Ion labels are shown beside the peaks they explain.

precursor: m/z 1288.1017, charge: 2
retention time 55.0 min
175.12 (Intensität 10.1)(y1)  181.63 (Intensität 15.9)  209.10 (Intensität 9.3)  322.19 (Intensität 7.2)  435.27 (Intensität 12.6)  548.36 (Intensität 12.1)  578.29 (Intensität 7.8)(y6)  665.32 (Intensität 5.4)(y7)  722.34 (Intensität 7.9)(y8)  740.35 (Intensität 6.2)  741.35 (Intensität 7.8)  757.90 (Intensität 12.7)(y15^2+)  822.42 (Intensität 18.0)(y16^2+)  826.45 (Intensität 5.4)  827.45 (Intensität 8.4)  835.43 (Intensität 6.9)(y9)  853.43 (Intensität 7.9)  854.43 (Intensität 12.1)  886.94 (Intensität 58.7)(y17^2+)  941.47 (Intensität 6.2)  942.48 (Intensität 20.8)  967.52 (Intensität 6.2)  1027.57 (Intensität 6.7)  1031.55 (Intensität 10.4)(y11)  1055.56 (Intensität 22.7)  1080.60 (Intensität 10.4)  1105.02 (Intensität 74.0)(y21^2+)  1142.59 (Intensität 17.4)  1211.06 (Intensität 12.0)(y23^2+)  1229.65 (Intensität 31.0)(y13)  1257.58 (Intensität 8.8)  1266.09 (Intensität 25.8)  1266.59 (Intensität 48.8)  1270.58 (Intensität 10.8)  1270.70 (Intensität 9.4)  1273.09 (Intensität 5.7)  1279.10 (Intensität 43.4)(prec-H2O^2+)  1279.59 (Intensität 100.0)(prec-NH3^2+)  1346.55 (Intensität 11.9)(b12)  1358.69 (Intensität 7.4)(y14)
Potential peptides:
1. GPPDFSSDEEREPTPVLGSGTSTGR - 99%
Formula: C107H167N31O43
Calculated monoisotopic mass: 2574.1834 Da
Share of listed intensity explained: 58%
Bond coverage: 13 of 24
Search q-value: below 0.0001
Precursor neutral mass: 2574.189 Da
Stretches of unproven order: G1-P2, P3-D4, F5-D8, P13-T14, P15-V16, G20-G24

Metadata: Sample source (organism): Cricetulus griseus. A non-antibody-producing CHO-K1GS cell line was grown in shake flasks to compare the proteome of exponential and stationary growth phases. Cells were harvested at 96 h (exponential, n = 4 flasks) and at 168 h (stationary, n = 4 flasks) after seeding. Sample details: strain: CHO-K1GS (non-antibody producing); material: cell pellet; medium: CD FortiCHO with 4 mM L-glutamine; treatment: cycloheximide before harvest; dose: 100 µg/ml for 5 min; time: 96 h (exponential phase). The protease used was trypsin. Acquisition: HCD on Orbitrap Eclipse.